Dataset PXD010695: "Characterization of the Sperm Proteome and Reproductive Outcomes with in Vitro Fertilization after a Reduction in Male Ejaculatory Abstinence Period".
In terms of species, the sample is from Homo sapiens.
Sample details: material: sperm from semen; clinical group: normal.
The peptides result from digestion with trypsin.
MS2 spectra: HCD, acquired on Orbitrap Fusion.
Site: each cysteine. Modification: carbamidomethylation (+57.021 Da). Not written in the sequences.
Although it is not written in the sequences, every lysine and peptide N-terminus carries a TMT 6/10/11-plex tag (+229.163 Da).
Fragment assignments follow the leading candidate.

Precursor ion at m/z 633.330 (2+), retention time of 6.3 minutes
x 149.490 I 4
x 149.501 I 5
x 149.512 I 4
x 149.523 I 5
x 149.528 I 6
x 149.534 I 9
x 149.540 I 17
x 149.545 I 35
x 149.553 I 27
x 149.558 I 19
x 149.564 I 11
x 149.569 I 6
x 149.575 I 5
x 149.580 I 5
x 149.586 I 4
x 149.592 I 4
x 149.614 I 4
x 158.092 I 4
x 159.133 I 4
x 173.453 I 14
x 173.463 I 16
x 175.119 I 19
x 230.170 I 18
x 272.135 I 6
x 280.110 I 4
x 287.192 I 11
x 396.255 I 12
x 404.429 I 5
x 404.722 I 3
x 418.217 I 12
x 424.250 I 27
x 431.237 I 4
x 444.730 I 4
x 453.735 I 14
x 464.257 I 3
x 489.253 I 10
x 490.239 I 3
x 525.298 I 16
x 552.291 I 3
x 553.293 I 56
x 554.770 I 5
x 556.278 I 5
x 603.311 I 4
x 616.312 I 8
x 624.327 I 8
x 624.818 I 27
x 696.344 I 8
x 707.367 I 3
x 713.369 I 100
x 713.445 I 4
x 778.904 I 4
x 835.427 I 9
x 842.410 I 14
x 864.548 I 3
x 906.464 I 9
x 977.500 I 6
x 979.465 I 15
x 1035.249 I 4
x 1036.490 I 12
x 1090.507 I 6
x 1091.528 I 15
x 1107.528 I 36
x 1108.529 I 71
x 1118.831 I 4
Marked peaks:
158.09  y1-NH3
175.12  y1
230.17  intact tag
272.14  y2-NH3
287.19  b1
396.26  a2
418.22  b6^2
424.25  b2
431.24  y4
444.73  b7-H2O^2
453.74  b7^2
489.25  b8^2
490.24  y9^2
525.30  a3
553.29  b3
616.31  y6
624.33  precursor-H2O^2
624.82  precursor-NH3^2
696.34  y7-NH3
707.37  b5
713.37  y7
835.43  b6
842.41  y8
906.46  b7
977.50  b8
979.47  y9
Possible peptides:
- GHEPGQAANR | 0.99
Elemental formula: C49[13C]4H85N18[15N]O17 | Calculated mass: 1264.6475 Da | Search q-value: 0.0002 | Protein's organism: Homo sapiens | Residues the ladder does not order: none